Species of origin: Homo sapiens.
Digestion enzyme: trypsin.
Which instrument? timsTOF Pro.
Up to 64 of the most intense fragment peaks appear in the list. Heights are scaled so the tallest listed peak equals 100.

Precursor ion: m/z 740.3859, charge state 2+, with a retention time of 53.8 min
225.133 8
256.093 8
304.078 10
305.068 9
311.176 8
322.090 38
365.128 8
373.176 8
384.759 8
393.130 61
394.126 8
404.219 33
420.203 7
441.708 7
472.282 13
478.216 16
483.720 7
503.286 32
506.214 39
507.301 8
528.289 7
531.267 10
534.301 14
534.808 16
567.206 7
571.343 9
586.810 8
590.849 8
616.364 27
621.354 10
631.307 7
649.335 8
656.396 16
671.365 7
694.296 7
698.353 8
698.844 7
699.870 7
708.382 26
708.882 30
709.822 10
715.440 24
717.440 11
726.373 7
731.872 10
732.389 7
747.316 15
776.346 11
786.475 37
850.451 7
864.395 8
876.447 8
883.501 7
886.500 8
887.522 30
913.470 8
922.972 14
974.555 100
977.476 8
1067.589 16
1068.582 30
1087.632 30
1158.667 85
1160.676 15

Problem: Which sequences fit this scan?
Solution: C(+71.04)M(+15.99)ALSTAVLVGEAK - 99%

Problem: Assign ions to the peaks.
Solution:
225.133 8 ?
256.093 8 ?
304.078 10 b(2)-18
305.068 9 ?
311.176 8 ?
322.090 38 b(2)
365.128 8 a(3)
373.176 8 ?
384.759 8 ?
393.130 61 b(3)
394.126 8 ?
404.219 33 y(4)
420.203 7 ?
441.708 7 ?
472.282 13 ?
478.216 16 a(4)
483.720 7 ?
503.286 32 y(5)
506.214 39 b(4)
507.301 8 ?
528.289 7 ?
531.267 10 ?
534.301 14 ?
534.808 16 ?
567.206 7 ?
571.343 9 ?
586.810 8 ?
590.849 8 ?
616.364 27 y(6)
621.354 10 ?
631.307 7 ?
649.335 8 ?
656.396 16 ?
671.365 7 ?
694.296 7 b(6)
698.353 8 ?
698.844 7 ?
699.870 7 ?
708.382 26 p-64^2
708.882 30 p-64^2 isotope
709.822 10 ?
715.440 24 y(7)
717.440 11 ?
726.373 7 ?
731.872 10 p-17^2
732.389 7 ?
747.316 15 b(7)-18
776.346 11 ?
786.475 37 y(8)
850.451 7 ?
864.395 8 b(8)
876.447 8 ?
883.501 7 ?
886.500 8 ?
887.522 30 y(9)
913.470 8 ?
922.972 14 ?
974.555 100 y(10)
977.476 8 b(9)
1067.589 16 ?
1068.582 30 ?
1087.632 30 y(11)
1158.667 85 y(12)
1160.676 15 ?

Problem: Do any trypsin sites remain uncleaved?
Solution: No missed sites.

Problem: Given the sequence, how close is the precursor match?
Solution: Since the calculated m/z is 740.3809, the error works out to +6.7 ppm.

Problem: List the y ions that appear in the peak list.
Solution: y4, y5, y6, y7, y8, y9, y10, y11 and y12.

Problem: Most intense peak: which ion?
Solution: The peak at m/z 974.555 is assigned to y(10), which represents the last 10 residues (STAVLVGEAK), charge 1+.